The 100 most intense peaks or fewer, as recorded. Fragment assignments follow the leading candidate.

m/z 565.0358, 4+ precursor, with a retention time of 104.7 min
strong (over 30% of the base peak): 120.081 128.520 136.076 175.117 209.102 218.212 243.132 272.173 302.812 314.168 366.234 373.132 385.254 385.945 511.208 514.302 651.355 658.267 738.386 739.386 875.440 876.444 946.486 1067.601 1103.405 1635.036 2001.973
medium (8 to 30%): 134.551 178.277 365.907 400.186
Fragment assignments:
y1 175.117
y2 272.173
int LEA 314.168
int NEE 373.132
y3 385.254
b6-17 511.208
y4 514.302
y5 651.355
int PSTNEE 658.267
y6 738.386
y6+i 739.386
y7 875.440
y7+i 876.444
y8 946.486
Candidates, best first:
1) GAPSTNEEVLEALAHSHELPR: 90%
PTMs: none | Error: +0.3 ppm | Explained intensity: 52% | Backbone bonds with an ion: 8 of 20 | Neutral mass: 2256.114 Da | Order not shown by the fragments: G1-L13

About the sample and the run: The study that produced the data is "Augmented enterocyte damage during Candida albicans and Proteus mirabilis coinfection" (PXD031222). Species in the dataset: Candida albicans and Proteus mirabilis HI4320. Sample details: strain: HI4320; medium: KBM cell culture medium; treatment: none (unconditioned medium); time: 5 h. The proteins had been digested by trypsin. What were the spectra measured on? Q Exactive HF.